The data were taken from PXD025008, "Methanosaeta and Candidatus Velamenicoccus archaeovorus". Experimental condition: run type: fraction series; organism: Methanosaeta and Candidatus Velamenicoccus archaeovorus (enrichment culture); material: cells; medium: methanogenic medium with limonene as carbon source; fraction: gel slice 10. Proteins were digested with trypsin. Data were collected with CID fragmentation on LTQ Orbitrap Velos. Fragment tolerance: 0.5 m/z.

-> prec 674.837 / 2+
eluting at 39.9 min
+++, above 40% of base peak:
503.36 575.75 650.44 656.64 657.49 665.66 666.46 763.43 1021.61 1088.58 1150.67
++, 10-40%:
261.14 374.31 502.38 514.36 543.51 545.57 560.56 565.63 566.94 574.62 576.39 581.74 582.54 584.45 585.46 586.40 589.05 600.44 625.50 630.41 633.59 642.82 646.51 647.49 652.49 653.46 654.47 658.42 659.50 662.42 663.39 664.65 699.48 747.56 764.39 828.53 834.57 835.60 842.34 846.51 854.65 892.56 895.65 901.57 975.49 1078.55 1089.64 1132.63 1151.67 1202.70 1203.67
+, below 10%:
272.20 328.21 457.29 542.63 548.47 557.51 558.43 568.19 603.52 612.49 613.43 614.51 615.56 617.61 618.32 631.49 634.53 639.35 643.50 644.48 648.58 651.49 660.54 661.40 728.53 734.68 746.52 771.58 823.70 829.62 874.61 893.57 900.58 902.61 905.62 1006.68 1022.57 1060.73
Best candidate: VVEEELM[Oxidation]ELNK, 99%
Modifications: oxidation on M7
Formula: C57H97N13O22S
Stretches of unproven order: none
What each peak is: 261.14: y2, 328.21: b3, 374.31: y3, 457.29: b4, 503.36: y4, 575.75: y9++, 586.40: b5, 625.50: y10++, 650.44: y5, 651.49: y5 iso1, 665.66: precursor-H2O++, 699.48: b6, 746.52: y6-NH3, 763.43: y6, 764.39: y6 iso1, 828.53: b7-H2O, 829.62: b7-H2O iso1, 846.51: b7, 874.61: y7-H2O, 892.56: y7, 893.57: y7 iso1, 975.49: b8, 1021.61: y8, 1022.57: y8 iso1, 1088.58: b9, 1089.64: b9 iso1, 1132.63: y9-H2O, 1150.67: y9, 1151.67: y9 iso1, 1202.70: b10, 1203.67: b10 iso1